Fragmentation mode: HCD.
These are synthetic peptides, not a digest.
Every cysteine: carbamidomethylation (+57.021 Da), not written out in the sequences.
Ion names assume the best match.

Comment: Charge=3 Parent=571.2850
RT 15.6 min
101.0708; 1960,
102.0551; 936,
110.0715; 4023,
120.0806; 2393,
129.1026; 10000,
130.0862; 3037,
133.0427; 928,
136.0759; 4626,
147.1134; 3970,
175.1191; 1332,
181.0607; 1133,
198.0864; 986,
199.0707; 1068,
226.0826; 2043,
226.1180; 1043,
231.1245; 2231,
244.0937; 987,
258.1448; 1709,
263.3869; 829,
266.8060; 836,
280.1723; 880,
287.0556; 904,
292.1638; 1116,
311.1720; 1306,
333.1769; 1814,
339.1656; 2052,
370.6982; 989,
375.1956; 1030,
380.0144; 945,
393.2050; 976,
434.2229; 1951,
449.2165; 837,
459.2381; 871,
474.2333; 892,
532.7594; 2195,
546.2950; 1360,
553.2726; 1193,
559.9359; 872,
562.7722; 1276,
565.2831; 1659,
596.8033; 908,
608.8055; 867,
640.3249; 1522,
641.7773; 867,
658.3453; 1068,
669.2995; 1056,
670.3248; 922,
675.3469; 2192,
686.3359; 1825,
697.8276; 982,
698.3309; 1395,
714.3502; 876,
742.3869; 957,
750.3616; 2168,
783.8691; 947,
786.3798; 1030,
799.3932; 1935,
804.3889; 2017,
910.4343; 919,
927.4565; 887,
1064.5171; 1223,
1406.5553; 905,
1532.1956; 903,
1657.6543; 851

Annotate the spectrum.
y1 147.1134, y3 333.1769, y4 434.2229, y7 799.3932, y8 927.4565, y9 1064.5171, y9++ 532.7594, y10++ 596.8033, b2 244.0937, b6++ 393.2050, y1-H2O 129.1026, y1-NH3 130.0862, y2-H2O 258.1448, y5-H2O 553.2726, y8-NH3 910.4343, y13-NH3++ 783.8691, b2-H2O 226.0826, b3-H2O 339.1656, b9-NH3++ 562.7722, a1 101.0708, precursor-H2O+++ 565.2831, internal YK 292.1638, E immonium 102.0551, H immonium 110.0715, Y immonium 136.0759

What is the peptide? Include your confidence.
1. QDLYKHQIDHTGEK, probability 0.99

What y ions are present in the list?
y1, y3, y4, y7, y8, y9 and y10.

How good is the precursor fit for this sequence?
By calculation the m/z is 571.2848, which means an error of +0.4 ppm.

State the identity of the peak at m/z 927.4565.
m/z 927.4565 is due to y8, that is, the last 8 residues (QIDHTGEK), charge 1+.